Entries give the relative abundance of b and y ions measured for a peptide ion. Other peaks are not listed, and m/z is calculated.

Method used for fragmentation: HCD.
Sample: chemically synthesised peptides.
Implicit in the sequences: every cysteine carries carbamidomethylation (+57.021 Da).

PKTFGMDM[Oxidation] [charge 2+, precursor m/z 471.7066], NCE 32
<pre>
166.05=10000 "y1"
281.08=7100 "y2"
226.15=4399 "b2"
777.36=2300 "b7"
389.18=2100 "b7++"
662.33=1700 "b6"
327.20=1500 "b3"
845.35=1200 "y7"
469.14=800 "y4"
412.12=700 "y3"
531.29=700 "b5"
474.27=500 "b4"
616.21=400 "y5"
717.26=300 "y6"
</pre>

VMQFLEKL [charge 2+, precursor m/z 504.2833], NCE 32
<pre>
649.39=10000 "y5"
260.20=9199 "y2"
777.45=8198 "y6"
908.49=7402 "y7"
231.12=5898 "b2"
389.24=5601 "y3"
132.10=5298 "y1"
502.32=4500 "y4"
359.17=3301 "b3"
454.75=1000 "y7++"
</pre>

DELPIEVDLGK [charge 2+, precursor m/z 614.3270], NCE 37
<pre>
245.08=10000 "b2"
870.49=3401 "y8"
660.36=2900 "y6"
317.22=2300 "y3"
432.25=2000 "y4"
435.75=1899 "y8++"
204.13=1500 "y2"
531.31=1500 "y5"
773.44=1500 "y7"
147.11=500 "y1"
358.16=300 "b3"
455.21=300 "b4"
568.30=200 "b5"
983.58=200 "y9"
</pre>

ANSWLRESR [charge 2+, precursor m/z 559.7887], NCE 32
<pre>
262.15=10000 "y2"
857.43=3601 "b7"
186.09=2600 "b2"
175.12=2500 "y1"
273.12=1300 "b3"
467.25=1200 "y7++"
391.19=1100 "y3"
728.38=900 "b6"
944.46=800 "b8"
423.73=600 "y6++"
524.27=500 "y8++"
330.69=300 "y5++"
547.29=300 "y4"
660.38=200 "y5"
933.49=200 "y7"
</pre>

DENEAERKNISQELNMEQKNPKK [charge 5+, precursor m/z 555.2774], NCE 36
<pre>
245.08=10000 "b2"
147.11=9902 "y1"
558.80=9502 "y9++"
372.26=9302 "y3"
486.30=5000 "y4"
501.77=5000 "y8++"
615.34=4900 "y10++"
614.40=3401 "y5"
742.46=3301 "y6"
275.21=2900 "y2"
679.86=2900 "y11++"
871.50=2900 "y7"
787.40=2400 "y13++"
772.35=1899 "b13++"
436.25=1600 "y7++"
359.12=1400 "b3"
1002.54=1400 "y8"
707.83=1300 "b12++"
762.41=1300 "y19+++"
743.89=1100 "y12++"
1116.58=1000 "y9"
371.73=900 "y6++"
307.70=700 "y5++"
525.27=700 "y13+++"
805.42=700 "y20+++"
488.16=600 "b4"
643.80=600 "b11++"
720.33=600 "b18+++"
885.92=600 "b15++"
515.24=500 "b13+++"
543.74=500 "b9++"
738.73=400 "y18+++"
828.89=400 "b14++"
1229.67=400 "y10"
186.63=300 "y3++"
334.85=300 "y8+++"
372.87=300 "y9+++"
410.56=300 "y10+++"
486.72=300 "b8++"
</pre>

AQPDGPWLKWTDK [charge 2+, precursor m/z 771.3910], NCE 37
<pre>
200.10=10000 "b2"
677.36=7734 "y5"
549.27=7422 "y4"
147.11=7319 "y1"
1130.60=7012 "y9"
565.80=5464 "y9++"
363.19=5156 "y3"
671.84=5156 "y11++"
1342.68=5156 "y11"
262.14=4949 "y2"
790.45=4434 "y6"
976.53=2371 "y7"
1073.58=2268 "y8"
1245.63=2166 "y10"
623.32=928 "y10++"
537.29=825 "y8++"
</pre>

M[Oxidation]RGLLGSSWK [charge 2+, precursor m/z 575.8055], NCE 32
<pre>
147.11=10000 "y1"
818.42=6699 "b8"
333.19=5200 "y2"
1004.50=3401 "b9"
564.28=2400 "y5"
587.33=1899 "b5"
731.39=1899 "b7"
420.22=1700 "y3"
847.47=1400 "y8"
644.35=1200 "b6"
677.36=1200 "y6"
474.25=900 "b4"
507.26=800 "y4"
304.14=500 "b2"
366.20=300 "b7++"
502.29=300 "y9++"
322.68=200 "b6++"
409.71=200 "b8++"
361.17=100 "b3"
</pre>

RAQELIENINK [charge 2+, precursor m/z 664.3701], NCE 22
<pre>
1067.58=10000 "b9"
261.16=7998 "y2"
711.41=7700 "b6"
840.46=7598 "b7"
954.50=6699 "b8"
488.28=4500 "y4"
147.11=4299 "y1"
1181.63=3899 "b10"
534.30=2700 "b9++"
617.33=2400 "y5"
598.33=2000 "b5"
843.49=1899 "y7"
374.24=1700 "y3"
485.25=1700 "b4"
477.75=1600 "b8++"
420.73=1000 "b7++"
</pre>

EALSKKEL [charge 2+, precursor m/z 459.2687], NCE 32
<pre>
604.37=10000 "y5"
389.24=5400 "y3"
393.72=4800 "b7++"
201.09=4700 "b2"
359.23=4299 "y6++"
717.45=4299 "y6"
786.44=3899 "b7"
394.75=3401 "y7++"
132.10=3201 "y1"
517.33=3201 "y4"
302.69=2000 "y5++"
788.49=700 "y7"
314.17=500 "b3"
529.30=300 "b5"
261.14=200 "y2"
401.20=200 "b4"
</pre>

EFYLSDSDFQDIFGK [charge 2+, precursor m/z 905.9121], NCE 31
<pre>
277.12=10000 "b2"
1258.56=7798 "y11"
351.20=5000 "y3"
440.18=3899 "b3"
1171.53=2700 "y10"
204.13=2600 "y2"
1371.64=2500 "y12"
1056.50=2300 "y9"
579.31=2100 "y5"
464.29=1899 "y4"
854.44=1899 "y7"
969.47=1000 "y8"
707.37=900 "y6"
1534.71=800 "y13"
147.11=600 "y1"
553.27=300 "b4"
640.30=100 "b5"
</pre>

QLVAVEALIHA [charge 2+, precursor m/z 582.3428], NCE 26
<pre>
823.47=10000 "y8"
653.36=8701 "y6"
922.54=8599 "y9"
752.43=6201 "y7"
242.15=5698 "b2"
227.11=5400 "y2"
341.22=3301 "b3"
524.32=2900 "y5"
340.20=1500 "y3"
453.28=1200 "y4"
412.26=1100 "b4"
376.72=500 "y7++"
1035.62=500 "y10"
461.77=400 "y9++"
511.32=400 "b5"
537.82=400 "b10++"
711.40=200 "b7"
</pre>

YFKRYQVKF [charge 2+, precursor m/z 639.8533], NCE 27
<pre>
557.31=10000 "b8++"
985.53=3899 "b7"
294.18=1801 "y2"
886.46=1400 "b6"
493.27=1000 "b7++"
968.57=800 "y7"
558.32=600 "y8++"
484.79=500 "y7++"
595.34=500 "b4"
393.25=400 "y3"
166.09=300 "y1"
840.47=300 "y6"
311.14=200 "b2"
758.40=200 "b5"
1113.62=200 "b8"
</pre>